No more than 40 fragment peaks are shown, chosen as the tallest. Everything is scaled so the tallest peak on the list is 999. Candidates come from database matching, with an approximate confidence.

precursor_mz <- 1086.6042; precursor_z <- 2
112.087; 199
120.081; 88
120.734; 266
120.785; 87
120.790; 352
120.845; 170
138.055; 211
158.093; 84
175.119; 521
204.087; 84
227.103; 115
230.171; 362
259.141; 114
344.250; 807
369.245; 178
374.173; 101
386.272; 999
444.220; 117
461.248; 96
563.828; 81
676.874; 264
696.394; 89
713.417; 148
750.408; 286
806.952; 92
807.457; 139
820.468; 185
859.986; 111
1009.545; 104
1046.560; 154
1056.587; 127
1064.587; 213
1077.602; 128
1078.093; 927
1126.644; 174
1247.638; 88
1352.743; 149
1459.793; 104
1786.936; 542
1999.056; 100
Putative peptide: (+229.16)-RPTELVSNPEFIVGGATR
Probability correct: 0.99
Modified residues: a TMT 6/10/11-plex tag on the N-terminus; Intensity explained: 68%; Bond coverage: 9 of 17; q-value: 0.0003; Precursor neutral mass: 2171.194 Da
Peak identities:
175.119 y1
461.248 y5
820.468 y8
1046.560 y10
1247.638 y12
1459.793 y14
1786.936 y17
386.272 b1
713.417 b4
1126.644 b8
1352.743 b10
676.874 b10²⁺
750.408 b11²⁺
806.952 b12²⁺
158.093 y1-NH3
259.141 y2-NH3
444.220 y5-NH3
696.394 b4-NH3
1077.602 p-H2O²⁺
1078.093 p-NH3²⁺
227.103 internal PE
374.173 internal PEF
112.087 immonium R-NH3
120.081 immonium F
230.171 cleaved tag
807.457 b12²⁺ isotope

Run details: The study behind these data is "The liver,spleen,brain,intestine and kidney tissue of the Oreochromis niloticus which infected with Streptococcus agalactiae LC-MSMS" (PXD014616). The sample was taken from Oreochromis niloticus niloticus. Sample conditions: fraction: 5. Protease for the digest: trypsin. The spectra come from Q Exactive, and fragmentation was by HCD.